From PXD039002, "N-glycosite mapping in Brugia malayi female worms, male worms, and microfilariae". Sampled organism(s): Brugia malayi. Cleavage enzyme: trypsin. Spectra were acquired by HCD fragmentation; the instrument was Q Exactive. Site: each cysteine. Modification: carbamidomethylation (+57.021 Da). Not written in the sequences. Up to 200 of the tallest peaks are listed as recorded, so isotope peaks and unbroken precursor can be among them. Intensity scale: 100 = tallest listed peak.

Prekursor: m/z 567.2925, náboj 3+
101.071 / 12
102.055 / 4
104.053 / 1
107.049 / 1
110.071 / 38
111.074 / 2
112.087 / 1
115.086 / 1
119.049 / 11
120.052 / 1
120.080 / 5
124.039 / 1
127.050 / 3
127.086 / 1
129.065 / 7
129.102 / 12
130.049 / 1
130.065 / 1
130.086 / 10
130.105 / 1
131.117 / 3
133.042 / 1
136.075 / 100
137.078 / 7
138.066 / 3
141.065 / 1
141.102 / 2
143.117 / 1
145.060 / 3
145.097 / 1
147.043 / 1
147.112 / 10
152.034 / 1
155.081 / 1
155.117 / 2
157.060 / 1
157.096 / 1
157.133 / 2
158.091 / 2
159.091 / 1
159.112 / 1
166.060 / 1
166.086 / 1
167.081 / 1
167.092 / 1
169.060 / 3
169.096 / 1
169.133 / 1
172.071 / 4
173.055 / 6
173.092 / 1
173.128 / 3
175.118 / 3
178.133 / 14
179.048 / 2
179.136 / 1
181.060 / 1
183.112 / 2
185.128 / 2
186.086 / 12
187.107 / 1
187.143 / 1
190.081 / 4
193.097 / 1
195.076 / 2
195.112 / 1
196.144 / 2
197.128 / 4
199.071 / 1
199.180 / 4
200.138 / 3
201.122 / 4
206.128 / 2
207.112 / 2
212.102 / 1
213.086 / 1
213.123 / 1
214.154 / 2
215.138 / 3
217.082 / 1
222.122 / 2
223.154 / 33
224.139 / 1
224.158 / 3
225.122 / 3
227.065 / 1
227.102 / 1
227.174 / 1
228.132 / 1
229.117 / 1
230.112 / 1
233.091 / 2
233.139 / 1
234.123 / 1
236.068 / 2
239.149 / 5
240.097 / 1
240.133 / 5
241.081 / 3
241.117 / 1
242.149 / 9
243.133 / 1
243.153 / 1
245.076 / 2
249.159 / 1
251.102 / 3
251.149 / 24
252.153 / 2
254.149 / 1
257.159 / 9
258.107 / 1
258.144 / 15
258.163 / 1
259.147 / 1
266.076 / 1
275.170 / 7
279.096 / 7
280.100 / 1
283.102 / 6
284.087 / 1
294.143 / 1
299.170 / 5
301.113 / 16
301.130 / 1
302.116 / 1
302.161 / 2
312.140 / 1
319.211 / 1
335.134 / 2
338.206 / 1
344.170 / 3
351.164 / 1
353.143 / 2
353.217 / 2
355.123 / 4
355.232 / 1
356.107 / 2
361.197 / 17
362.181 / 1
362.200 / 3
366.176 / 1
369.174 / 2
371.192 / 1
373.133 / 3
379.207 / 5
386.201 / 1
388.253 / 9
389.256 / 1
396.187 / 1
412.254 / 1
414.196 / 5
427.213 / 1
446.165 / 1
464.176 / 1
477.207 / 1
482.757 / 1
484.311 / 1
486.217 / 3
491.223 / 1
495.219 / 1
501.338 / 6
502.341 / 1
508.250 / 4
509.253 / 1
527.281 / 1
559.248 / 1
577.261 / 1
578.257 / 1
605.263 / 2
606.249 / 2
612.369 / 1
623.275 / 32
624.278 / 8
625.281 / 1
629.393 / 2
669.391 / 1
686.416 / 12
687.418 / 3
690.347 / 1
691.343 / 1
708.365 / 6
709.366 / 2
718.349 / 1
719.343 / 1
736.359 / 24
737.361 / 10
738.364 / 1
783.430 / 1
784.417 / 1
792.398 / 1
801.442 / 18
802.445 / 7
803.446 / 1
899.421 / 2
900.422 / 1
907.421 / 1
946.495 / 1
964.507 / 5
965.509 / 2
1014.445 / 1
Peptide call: HIQEDLYDGQIIQK (0.99)
Elemental formula: C75H118N20O25 | Bond coverage: 12 of 13 | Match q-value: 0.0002 | From protein: BMA-PAT-6 (bma-pat-6, A0A1U7F474) | Location: 125-138 | Species: Brugia malayi | Residues the ladder does not order: H1-I2
Fragment assignments: 136.075 -> imm(Y), 110.071 -> imm(H), 223.154 -> a2, 623.275 -> b5, 736.359 -> b6, 251.149 -> b2, 801.442 -> y7, 361.197 -> b3-H2O, 301.113 -> internal DGQ, 258.144 -> y2-NH3, 129.102 -> y1-H2O, 686.416 -> y6, 101.071 -> imm(Q), 186.086 -> internal GQ, 737.361 -> b6 13C, 147.112 -> y1, 130.086 -> y1-NH3, 242.149 -> internal IQ, 257.159 -> y2-H2O, 388.253 -> y3, 624.278 -> b5 13C, 802.445 -> y7 13C, 275.170 -> y2, 279.096 -> internal YD, 137.078 -> imm(Y) 13C, 173.055 -> internal DG, 708.365 -> a6, 501.338 -> y4, 299.170 -> internal GQI, 414.196 -> internal DGQI, 379.207 -> b3, 964.507 -> y8, 508.250 -> b4, 102.055 -> imm(E), 199.180 -> internal II-CO, 355.123 -> internal QED-H2O, 201.122 -> internal DL-CO, 373.133 -> internal QED, 687.418 -> y6 13C, 145.060 -> internal DG-CO, 251.102 -> internal YD-CO, 362.200 -> b3-H2O 13C, 486.217 -> internal IQED, 224.158 -> a2 13C, 252.153 -> b2 13C, 899.421 -> b7, 605.263 -> b5-H2O, 965.509 -> y8 13C, 111.074 -> imm(H) 13C, 158.091 -> internal GQ-CO, 606.249 -> b5-NH3, 709.366 -> a6 13C, 629.393 -> y5, 245.076 -> internal ED, 214.154 -> internal IQ-CO, 227.174 -> internal II, 509.253 -> b4 13C, 1014.445 -> b8, 718.349 -> b6-H2O, 491.223 -> b4-NH3, 464.176 -> internal YDGQ, 355.232 -> internal QII, 482.757 -> y8++, 784.417 -> y7-NH3, 738.364 -> b6 13C2, 302.116 -> internal DGQ 13C, 502.341 -> y4 13C, 240.097 -> internal QE-H2O, 803.446 -> y7 13C2, 258.107 -> internal QE, 259.147 -> y2-NH3 13C, 229.117 -> internal DL, 389.256 -> y3 13C, 243.153 -> internal IQ 13C, 371.192 -> internal IQE, 946.495 -> y8-H2O, 233.139 -> b2-H2O, 227.065 -> internal ED-H2O, 230.112 -> internal QE-CO, 412.254 -> internal GQII, 900.422 -> b7 13C, 217.082 -> internal ED-CO, 612.369 -> y5-NH3, 669.391 -> y6-NH3, 625.281 -> b5 13C2, 258.163 -> y2-H2O 13C, 783.430 -> y7-H2O, 312.140 -> b5++, 484.311 -> y4-NH3, 362.181 -> b3-NH3, 280.100 -> internal YD 13C